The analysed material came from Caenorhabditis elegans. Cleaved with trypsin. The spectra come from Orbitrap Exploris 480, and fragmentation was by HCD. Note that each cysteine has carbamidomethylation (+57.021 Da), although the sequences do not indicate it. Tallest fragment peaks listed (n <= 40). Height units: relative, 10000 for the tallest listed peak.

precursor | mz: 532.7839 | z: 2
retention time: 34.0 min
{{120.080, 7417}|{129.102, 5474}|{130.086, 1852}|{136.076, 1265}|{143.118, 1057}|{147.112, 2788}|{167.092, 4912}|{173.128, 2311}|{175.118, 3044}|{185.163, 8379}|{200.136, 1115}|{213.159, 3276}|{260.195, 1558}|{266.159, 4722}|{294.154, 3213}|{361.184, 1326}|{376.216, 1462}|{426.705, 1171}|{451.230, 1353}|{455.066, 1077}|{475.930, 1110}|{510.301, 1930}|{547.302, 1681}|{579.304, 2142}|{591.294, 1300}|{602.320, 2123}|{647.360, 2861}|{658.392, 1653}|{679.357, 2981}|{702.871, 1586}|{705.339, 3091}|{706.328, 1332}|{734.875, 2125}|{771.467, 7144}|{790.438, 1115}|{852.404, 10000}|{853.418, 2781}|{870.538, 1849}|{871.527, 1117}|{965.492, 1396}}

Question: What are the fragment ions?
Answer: y1 +K at 147.112; y2 +I at 260.195; y5 +SED at 591.294; y6 +N at 705.339; y7 +F at 852.404; y7++ at 426.705; y8 +L at 965.492; b2 +VL at 213.159; y1-H2O at 129.102; y1-NH3 at 130.086; a2 at 185.163; imm F at 120.080

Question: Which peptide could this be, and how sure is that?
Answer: VLFNSEDIK
Estimated probability: 99%

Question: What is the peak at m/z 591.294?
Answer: m/z 591.294 is due to y5, that is, the last 5 residues (SEDIK), charge 1+.

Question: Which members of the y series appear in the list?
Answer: y1, y2, y5, y6, y7 and y8.